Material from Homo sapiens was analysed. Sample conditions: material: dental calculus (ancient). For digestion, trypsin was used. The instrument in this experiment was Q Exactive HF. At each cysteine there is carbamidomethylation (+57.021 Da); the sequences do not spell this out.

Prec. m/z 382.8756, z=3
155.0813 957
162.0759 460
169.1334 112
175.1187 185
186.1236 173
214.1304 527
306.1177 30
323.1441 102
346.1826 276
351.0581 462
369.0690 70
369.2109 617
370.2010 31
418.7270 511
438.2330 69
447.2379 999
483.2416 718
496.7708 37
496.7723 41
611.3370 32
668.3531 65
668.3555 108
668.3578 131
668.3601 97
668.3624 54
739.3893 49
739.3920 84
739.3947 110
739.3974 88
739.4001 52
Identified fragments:
175.1187	y1+
346.1826	y3+
483.2416	y4+
611.3370	y5+
668.3578	y6+
739.3947	y7+
370.2010	y7++
418.7270	y8++
447.2379	y9++
496.7723	y10++
155.0813	b2+
186.1236	internal GK
Candidate: GPVGPAGKHGNR (confident)
Modifications: none; Formula: C48H79N19O14; Intensity explained: 57%; Bond coverage: 9 of 11; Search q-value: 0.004; From protein: Collagen alpha-2(I) chain (COL1A2, P08123); Protein's organism: Homo sapiens; Measured neutral mass: 1145.605 Da; Stretches of unproven order: G1-P2, G10-N11